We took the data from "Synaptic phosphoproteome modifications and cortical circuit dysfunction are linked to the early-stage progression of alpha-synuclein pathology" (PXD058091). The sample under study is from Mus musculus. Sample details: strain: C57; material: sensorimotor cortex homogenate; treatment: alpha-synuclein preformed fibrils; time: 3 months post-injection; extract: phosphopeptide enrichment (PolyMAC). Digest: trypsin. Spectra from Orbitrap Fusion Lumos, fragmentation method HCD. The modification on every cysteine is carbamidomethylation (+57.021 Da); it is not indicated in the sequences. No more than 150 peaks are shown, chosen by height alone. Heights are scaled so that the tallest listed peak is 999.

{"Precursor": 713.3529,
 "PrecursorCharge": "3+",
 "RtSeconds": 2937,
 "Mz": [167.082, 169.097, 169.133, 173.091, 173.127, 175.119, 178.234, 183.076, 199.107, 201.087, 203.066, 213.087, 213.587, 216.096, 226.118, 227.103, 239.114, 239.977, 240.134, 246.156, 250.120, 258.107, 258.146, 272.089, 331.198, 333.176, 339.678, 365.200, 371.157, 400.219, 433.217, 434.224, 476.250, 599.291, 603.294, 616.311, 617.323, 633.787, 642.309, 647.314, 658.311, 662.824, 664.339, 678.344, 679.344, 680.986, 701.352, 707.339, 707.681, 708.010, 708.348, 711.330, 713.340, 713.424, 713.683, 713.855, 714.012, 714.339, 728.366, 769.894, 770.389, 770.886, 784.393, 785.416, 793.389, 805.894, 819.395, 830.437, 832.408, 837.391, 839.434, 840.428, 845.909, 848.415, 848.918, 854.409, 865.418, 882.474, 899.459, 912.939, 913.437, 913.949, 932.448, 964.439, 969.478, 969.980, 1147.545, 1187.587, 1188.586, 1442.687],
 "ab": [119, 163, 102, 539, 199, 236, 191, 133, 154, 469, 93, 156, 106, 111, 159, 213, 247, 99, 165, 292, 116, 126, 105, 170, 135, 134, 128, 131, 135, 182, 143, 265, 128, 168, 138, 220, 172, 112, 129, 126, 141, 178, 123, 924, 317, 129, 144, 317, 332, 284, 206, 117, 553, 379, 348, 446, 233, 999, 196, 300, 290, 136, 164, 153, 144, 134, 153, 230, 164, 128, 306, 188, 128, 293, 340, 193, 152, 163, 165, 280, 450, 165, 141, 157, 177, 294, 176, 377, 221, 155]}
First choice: EALEQKDREDFVPFTGEK
Match probability: 90%
Modifications: none
Molecular formula: C94H144N24O33
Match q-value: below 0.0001
Protein match: Tropomodulin-2 (Tmod2, Q9JKK7)
Order taken from the database: E1-A2, K6-D7, R8-V12, P13-F14, G16-K18
Peak annotations:
333.18 y3
434.22 y4
678.34 y6
339.68 y6^2
662.82 y11^2
784.39 y13^2
848.42 y14^2
912.94 y15^2
969.48 y16^2
201.09 b2
258.15 y2-H2O
711.33 y12-H2O^2
183.08 b2-H2O
1442.69 b12-H2O
173.09 a2
707.34 parent-H2O^3
679.34 y6 isotope
848.92 y14^2 isotope
913.44 y15^2 isotope
969.98 y16^2 isotope